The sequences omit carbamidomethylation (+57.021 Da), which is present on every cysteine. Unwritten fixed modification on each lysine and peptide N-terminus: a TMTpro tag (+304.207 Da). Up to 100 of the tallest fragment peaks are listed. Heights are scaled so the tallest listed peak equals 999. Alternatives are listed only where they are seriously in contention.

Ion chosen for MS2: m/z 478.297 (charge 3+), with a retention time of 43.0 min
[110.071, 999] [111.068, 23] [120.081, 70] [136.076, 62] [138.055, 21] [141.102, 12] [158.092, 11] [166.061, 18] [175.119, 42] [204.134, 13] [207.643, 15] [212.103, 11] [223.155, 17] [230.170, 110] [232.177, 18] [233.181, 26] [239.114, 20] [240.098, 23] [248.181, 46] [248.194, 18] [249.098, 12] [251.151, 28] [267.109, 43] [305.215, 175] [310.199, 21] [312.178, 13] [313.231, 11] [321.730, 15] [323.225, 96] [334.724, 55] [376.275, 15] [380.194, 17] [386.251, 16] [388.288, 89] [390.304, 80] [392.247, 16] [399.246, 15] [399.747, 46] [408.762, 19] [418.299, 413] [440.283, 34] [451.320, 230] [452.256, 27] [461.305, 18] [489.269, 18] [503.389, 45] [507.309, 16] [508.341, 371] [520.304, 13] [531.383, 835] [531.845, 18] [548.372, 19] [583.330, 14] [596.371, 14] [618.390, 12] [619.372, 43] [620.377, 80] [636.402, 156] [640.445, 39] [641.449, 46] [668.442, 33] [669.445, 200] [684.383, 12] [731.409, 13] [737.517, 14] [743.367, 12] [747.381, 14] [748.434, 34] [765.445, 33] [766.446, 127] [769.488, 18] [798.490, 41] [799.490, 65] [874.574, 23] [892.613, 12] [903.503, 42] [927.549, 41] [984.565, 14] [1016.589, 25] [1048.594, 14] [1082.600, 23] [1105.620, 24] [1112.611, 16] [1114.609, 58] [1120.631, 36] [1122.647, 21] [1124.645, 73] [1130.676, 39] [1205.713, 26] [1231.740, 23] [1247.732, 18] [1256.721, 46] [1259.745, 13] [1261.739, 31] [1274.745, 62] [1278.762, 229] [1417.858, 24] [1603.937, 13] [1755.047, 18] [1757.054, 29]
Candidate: LLHEQGK [near certain]
Formula: C52[13C]14H111N13[15N]4O17
Intensity explained: 57%
Bonds covered: 6 of 6
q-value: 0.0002
Source protein: NACHT and WD repeat domain containing 2 (Nwd2, A0A0G2JZT1)
Observed mass: 1431.869 Da
Order not fixed by the main ion series: none
Fragment annotation: 110.071 H immonium | 223.155 int. LH-CO | 239.114 int. HE-CO | 249.098 int. HE-H2O | 251.151 int. LH | 267.109 int. HE | 305.215 whole tag | 334.724 b3^2+ | 380.194 int. LHE | 390.304 a1 | 399.246 b4^2+ | 418.299 b1 | 451.320 y1 | 503.389 a2 | 508.341 y2 | 531.383 b2 | 618.390 y3-H2O | 619.372 y3-NH3 | 636.402 y3 | 640.445 a3 | 668.442 b3 | 765.445 y4

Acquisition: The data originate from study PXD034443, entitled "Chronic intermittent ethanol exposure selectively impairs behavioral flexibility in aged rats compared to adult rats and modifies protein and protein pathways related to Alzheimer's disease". Taxonomy: Rattus norvegicus. Recorded for this sample: material: hippocampus; time: young adult (8 weeks old at start); tmt mix: ethanol gavage and water gavage rats; fraction: 8. Proteins were proteolysed with trypsin. Mass spectrometer used: Q Exactive HF.